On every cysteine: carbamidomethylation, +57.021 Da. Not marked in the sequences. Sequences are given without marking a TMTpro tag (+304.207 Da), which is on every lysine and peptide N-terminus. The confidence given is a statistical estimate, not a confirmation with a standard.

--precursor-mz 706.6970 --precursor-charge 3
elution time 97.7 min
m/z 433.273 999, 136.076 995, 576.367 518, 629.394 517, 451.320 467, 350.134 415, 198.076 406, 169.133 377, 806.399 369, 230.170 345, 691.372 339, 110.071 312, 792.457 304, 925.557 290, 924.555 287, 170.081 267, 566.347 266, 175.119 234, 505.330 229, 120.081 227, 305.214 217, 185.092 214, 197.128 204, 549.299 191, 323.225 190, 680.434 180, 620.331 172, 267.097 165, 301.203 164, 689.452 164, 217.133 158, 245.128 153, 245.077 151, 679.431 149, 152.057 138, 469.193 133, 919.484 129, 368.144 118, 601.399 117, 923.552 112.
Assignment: QPVYYDELDAASSSLR
Match probability: 99%
Chemical formula: C87[13C]7H145N21[15N]2O32
Calculated monoisotopic mass: 2117.0602 Da
Explained intensity: 40%
Backbone bonds with an ion: 9 of 15
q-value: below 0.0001
From protein: Pleckstrin homology domain-containing family A member 6 (PLEKHA6, Q9Y2H5)
Precursor neutral mass: 2117.069 Da
Peak labels:
m/z 433.273 999 = b1, 136.076 995 = immonium Y, 576.367 518 = unassigned, 629.394 517 = b3, 451.320 467 = unassigned, 350.134 415 = unassigned, 198.076 406 = unassigned, 169.133 377 = unassigned, 806.399 369 = y8, 230.170 345 = unassigned, 691.372 339 = y7, 110.071 312 = unassigned, 792.457 304 = b4, 925.557 290 = unassigned, 924.555 287 = unassigned, 170.081 267 = unassigned, 566.347 266 = unassigned, 175.119 234 = y1, 505.330 229 = unassigned, 120.081 227 = unassigned, 305.214 217 = cleaved tag, 185.092 214 = unassigned, 197.128 204 = unassigned, 549.299 191 = y5, 323.225 190 = unassigned, 680.434 180 = unassigned, 620.331 172 = y6, 267.097 165 = unassigned, 301.203 164 = unassigned, 689.452 164 = unassigned, 217.133 158 = unassigned, 245.128 153 = unassigned, 245.077 151 = unassigned, 679.431 149 = unassigned, 152.057 138 = unassigned, 469.193 133 = unassigned, 919.484 129 = y9, 368.144 118 = unassigned, 601.399 117 = a3, 923.552 112 = unassigned.

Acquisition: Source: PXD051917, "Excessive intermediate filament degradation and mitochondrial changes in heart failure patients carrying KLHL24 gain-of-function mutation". The sample was taken from Homo sapiens. Digestion was done with trypsin. Instrument and fragmentation method: Orbitrap Exploris 480, HCD.